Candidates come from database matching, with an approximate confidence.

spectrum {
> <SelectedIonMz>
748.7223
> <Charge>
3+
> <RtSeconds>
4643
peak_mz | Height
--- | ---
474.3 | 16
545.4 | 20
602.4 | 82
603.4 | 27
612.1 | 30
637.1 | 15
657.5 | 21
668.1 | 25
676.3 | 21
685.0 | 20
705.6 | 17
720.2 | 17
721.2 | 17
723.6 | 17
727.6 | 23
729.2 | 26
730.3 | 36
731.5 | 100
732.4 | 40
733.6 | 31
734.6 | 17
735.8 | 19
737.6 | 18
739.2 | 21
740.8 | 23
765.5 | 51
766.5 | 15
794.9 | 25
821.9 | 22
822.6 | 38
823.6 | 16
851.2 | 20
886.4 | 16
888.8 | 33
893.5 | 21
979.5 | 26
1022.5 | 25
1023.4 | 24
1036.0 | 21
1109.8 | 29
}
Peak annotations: 474.3 [y4] | 545.4 [y5 +A] | 602.4 [y6 +G] | 765.5 [y7 +Y] | 893.5 [y8 +Q] | 794.9 [y14++] | 657.5 [b7] | 1109.8 [b11] | 612.1 [b12++ +I] | 676.3 [b13++ +E] | 740.8 [b14++ +Q] | 821.9 [b15++ +Y] | 886.4 [b17++ +GA] | 731.5 [b14-H2O++] | 1022.5 [y9 or y19++] | 603.4 [y6 isotope] | 766.5 [y7 isotope]
Proposed peptide: SLGNGIDPLEIIEQYGADALR
Match confidence: 90%
Modified residues: none; Calculated monoisotopic mass: 2243.1434 Da; Precursor error: +0.8 ppm; Matched intensity: 50%; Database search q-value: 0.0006; Residues whose order the peaks leave open: S1-D7, P8-I11, D18-R21

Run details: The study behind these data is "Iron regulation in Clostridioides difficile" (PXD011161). Sample organism: Clostridioides difficile 050-P50-2011. Sample conditions: material: cells (cytoplasmic proteome); genotype: wild type; treatment: low iron; dose: 0.2 µM iron; time: exponential growth phase; medium: Clostridium difficile minimal medium (CDMM). The peptides come from proteins digested with trypsin. Tandem mass spectra were obtained on LTQ Orbitrap Elite by means of CID fragmentation. Fragments were measured at unit resolution, so match them within 0.5 m/z.